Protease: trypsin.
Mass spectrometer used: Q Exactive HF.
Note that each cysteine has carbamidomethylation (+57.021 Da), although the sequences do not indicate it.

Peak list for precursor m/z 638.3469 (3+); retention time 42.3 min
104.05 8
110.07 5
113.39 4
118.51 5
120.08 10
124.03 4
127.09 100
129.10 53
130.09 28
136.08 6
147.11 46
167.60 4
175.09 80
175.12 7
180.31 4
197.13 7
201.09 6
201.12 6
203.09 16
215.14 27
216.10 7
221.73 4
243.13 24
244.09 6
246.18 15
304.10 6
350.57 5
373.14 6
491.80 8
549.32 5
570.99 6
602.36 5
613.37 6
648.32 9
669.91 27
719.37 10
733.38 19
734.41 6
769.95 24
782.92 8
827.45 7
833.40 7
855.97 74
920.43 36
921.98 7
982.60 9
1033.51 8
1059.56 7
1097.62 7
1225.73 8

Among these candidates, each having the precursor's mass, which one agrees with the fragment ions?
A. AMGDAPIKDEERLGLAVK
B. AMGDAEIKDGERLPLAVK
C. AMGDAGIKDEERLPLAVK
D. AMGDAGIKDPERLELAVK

B, that is, AMGDAEIKDGERLPLAVK. Matched b and y ions per candidate: 6 for A, 11 for B, 6 for C and 6 for D.

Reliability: confident
Marked peaks: {"147.11": "y1+", "246.18": "y2+", "982.60": "y9+", "491.80": "y9++", "549.32": "y10++", "1225.73": "y11+", "613.37": "y11++", "669.91": "y12++", "769.95": "y14++", "855.97": "y16++", "570.99": "y16+++", "203.09": "b2+", "129.10": "y1-H2O+", "130.09": "y1-NH3+", "175.09": "a2+", "201.09": "int. AE", "215.14": "int. EI-CO", "243.13": "int. EI", "244.09": "int. GDA", "304.10": "int. MGD", "373.14": "int. GDAE", "104.05": "immonium M"}